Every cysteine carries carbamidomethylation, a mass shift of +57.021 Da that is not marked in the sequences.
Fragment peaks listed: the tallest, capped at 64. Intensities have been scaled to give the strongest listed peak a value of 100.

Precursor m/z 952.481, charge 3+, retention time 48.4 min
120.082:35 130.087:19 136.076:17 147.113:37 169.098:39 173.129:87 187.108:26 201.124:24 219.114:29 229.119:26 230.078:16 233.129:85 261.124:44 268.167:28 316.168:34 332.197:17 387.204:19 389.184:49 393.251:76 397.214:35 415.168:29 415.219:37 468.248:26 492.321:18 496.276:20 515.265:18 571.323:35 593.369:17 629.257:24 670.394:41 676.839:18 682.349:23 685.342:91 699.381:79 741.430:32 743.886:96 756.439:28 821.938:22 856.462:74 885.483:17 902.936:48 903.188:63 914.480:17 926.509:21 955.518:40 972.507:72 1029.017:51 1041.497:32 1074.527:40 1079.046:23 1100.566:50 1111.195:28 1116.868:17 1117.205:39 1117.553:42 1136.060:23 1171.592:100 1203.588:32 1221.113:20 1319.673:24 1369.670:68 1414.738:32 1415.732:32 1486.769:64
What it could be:
#1 RVSVEVADVNDNAPAFAQSEYTVFVK	99%
Monoisotopic mass: 2854.4137 Da; Intensity explained: 53%; Cleavages seen: 14 of 25
Fragment annotation: {"743.886": "y13++", "685.342": "b13++", "173.129": "TV-CO internal", "393.251": "y3", "856.462": "b8", "972.507": "y8", "1369.670": "b13", "1486.769": "y13", "1100.566": "y9", "670.394": "b6", "955.518": "b9", "169.098": "AP internal", "147.113": "y1", "415.219": "VSVE internal", "120.082": "immonium F", "571.323": "b5", "316.168": "PAF internal", "1041.497": "b20-H2O++", "741.430": "b7", "219.114": "AF internal", "756.439": "y6", "187.108": "VS internal", "229.119": "VE internal", "201.124": "TV internal", "130.087": "y1-NH3", "387.204": "APAF internal", "515.265": "PAFAQ internal", "492.321": "y4", "593.369": "y5", "885.483": "y7", "136.076": "immonium Y", "230.078": "ND internal"}

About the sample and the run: This sample is of Homo sapiens origin. Fragmentation was carried out by HCD.